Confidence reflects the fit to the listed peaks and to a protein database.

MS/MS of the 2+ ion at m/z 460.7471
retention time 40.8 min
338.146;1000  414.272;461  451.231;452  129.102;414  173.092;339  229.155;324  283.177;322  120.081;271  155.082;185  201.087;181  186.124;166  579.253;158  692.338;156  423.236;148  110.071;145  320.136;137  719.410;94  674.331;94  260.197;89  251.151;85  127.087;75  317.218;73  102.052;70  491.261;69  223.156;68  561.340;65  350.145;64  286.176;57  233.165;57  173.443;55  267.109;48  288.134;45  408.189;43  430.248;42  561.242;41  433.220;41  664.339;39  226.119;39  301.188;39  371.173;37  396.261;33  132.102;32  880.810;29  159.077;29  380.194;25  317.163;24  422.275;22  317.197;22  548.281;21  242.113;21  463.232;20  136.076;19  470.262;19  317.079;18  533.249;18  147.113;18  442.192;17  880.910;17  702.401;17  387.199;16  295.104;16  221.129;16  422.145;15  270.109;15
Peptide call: AEHIPSGPL (very strong, 99%)
Precursor mass error: +3.6 ppm
Intensity explained: 55%
Bond coverage: 7 of 8
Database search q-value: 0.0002
From protein: Protein PRRC2C (PRRC2C, Q9Y520)
Order taken from the database: A1-E2
Fragment assignments: 132.102 (y1+ +L); 229.155 (y2+ +P); 286.176 (y3+ +G); 470.262 (y5+ +PS); 201.087 (b2+ +AE); 338.146 (b3+ +H); 451.231 (b4+ +I); 226.119 (b4++); 548.281 (b5+ +P); 692.338 (b7+ +SG); 702.401 (y7-H2O+); 320.136 (b3-H2O+); 433.220 (b4-H2O+); 674.331 (b7-H2O+); 173.092 (a2+); 423.236 (a4+); 664.339 (a7+); 127.087 (GP-CO internal); 155.082 (GP internal); 223.156 (HI-CO internal); 242.113 (PSG internal); 251.151 (HI internal); 267.109 (EH internal); 380.194 (EHI internal); 110.071 (H immonium)

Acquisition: This sample is of Homo sapiens origin. These are peptides measured without any protease digest. Instrument of acquisition: Orbitrap Fusion.